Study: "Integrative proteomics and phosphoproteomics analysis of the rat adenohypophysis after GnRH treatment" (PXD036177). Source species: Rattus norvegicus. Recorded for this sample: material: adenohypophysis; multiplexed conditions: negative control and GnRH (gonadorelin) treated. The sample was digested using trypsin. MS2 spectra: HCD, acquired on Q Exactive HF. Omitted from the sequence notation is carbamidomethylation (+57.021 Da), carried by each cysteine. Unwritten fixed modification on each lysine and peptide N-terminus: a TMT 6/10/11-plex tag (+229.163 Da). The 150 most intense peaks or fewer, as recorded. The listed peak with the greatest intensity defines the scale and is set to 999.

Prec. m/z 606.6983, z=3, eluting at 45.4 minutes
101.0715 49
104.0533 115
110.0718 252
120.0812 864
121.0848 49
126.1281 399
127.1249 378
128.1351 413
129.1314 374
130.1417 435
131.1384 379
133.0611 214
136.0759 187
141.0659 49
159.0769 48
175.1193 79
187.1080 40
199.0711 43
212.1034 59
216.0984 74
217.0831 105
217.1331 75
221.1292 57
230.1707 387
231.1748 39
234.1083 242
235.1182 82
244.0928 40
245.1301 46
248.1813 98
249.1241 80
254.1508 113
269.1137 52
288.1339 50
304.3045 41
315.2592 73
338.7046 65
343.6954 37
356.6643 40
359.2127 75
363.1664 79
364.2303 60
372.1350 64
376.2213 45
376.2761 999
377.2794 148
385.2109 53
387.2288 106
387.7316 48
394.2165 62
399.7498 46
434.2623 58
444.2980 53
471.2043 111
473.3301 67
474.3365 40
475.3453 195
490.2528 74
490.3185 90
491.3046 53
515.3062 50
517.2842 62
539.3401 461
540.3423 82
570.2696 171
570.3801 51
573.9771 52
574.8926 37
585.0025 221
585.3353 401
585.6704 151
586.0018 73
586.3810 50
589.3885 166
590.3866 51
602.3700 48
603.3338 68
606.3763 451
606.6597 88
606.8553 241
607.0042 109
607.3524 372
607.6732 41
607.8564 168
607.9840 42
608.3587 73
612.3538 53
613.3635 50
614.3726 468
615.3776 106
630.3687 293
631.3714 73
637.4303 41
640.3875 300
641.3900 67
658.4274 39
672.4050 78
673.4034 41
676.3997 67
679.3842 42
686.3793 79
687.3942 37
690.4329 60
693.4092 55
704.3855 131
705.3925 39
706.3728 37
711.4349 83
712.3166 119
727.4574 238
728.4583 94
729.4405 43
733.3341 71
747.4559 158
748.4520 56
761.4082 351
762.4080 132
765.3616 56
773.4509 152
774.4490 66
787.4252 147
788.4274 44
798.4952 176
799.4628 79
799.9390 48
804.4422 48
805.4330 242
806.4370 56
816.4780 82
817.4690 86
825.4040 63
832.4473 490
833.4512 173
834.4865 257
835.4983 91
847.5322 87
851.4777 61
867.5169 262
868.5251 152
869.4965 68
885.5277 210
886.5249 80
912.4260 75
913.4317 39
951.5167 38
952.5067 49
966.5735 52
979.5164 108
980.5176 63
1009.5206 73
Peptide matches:
- VEGVLASVSGTNVK (prob. 99%)
Mods: only the fixed ones
Theoretical neutral mass: 1817.0664 Da
Explained intensity: 35%
Protein match: Protein strawberry notch homolog 1 (Sbno1, Q5BJL5)
Organism: Rattus norvegicus
Neutral mass: 1817.073 Da
Order taken from the database: V1-G3
Peak annotations: 376.28 -> y1+; 475.35 -> y2+; 589.39 -> y3+; 690.43 -> y4+; 747.46 -> y5+; 834.49 -> y6+; 515.31 -> b3+; 614.37 -> b4+; 727.46 -> b5+; 798.50 -> b6+; 885.53 -> b7+; 729.44 -> y5-H2O+; 816.48 -> y6-H2O+; 817.47 -> y6-NH3+; 867.52 -> b7-H2O+; 586.38 -> a4+; 230.17 -> whole tag; 126.13 -> reporter ion; 127.12 -> reporter ion; 128.14 -> reporter ion; 129.13 -> reporter ion; 130.14 -> reporter ion; 131.14 -> reporter ion; 231.17 -> whole tag M+1; 377.28 -> y1+ M+1; 590.39 -> y3+ M+1; 615.38 -> b4+ M+1; 728.46 -> b5+ M+1; 868.53 -> b7-H2O+ M+1; 886.52 -> b7+ M+1
Looks chimeric with: EMLTTFGTATYK (3+), giving 490.25 -> b2+; 539.34 -> y2+; 640.39 -> y3+; 704.39 -> b4+; 805.43 -> b5+; 869.50 -> y6+; 952.51 -> b6+; 1009.52 -> b7+